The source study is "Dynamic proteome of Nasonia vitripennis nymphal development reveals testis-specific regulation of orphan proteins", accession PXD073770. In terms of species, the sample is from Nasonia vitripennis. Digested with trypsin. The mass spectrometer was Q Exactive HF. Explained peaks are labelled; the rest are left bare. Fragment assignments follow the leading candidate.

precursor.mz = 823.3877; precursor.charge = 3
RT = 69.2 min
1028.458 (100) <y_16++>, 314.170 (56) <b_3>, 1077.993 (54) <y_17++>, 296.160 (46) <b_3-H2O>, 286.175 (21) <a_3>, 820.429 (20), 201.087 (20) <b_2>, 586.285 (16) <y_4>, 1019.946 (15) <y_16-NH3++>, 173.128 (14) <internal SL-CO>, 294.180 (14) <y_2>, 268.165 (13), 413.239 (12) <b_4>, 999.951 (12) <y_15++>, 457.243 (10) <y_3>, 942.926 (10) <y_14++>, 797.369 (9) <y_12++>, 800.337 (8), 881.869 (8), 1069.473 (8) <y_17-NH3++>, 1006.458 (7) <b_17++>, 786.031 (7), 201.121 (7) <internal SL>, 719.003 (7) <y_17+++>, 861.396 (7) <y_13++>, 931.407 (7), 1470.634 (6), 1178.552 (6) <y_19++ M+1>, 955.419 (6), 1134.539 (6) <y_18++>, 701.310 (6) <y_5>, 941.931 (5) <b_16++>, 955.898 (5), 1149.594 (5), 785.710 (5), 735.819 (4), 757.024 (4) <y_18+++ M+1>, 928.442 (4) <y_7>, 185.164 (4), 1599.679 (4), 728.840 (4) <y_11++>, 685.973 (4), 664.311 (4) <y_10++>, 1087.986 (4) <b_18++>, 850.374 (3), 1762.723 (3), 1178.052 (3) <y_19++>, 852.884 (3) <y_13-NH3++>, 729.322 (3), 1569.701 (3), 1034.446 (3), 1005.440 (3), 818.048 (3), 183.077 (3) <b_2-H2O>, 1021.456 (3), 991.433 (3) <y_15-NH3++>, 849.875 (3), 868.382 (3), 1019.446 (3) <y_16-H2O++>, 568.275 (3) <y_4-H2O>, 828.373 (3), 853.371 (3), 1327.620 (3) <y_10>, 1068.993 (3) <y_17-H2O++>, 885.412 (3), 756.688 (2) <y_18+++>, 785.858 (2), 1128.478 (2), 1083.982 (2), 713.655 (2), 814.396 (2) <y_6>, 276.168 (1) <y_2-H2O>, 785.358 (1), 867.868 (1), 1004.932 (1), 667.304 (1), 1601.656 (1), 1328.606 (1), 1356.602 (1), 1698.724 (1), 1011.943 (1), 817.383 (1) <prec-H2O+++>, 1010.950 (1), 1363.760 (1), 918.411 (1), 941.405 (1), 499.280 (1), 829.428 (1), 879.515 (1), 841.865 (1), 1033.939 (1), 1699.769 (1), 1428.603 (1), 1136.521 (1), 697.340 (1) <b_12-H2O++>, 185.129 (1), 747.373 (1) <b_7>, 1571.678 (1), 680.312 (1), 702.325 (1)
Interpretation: (+42.01)-ASLVGNYQHERNENLDEYFK
Reliability: 99%
Not ruled out: none close
PTMs: acetylation on the N-terminus
Chemical formula: C108H158N30O37
Monoisotopic mass: 2467.1404 Da
Mass error: +0.3 ppm
Cleavages seen: 16 of 19
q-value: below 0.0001
From protein: Lipocalin/cytosolic fatty-acid binding domain-containing protein (103316662, A0A7M7QQ99)
Taxon: Nasonia vitripennis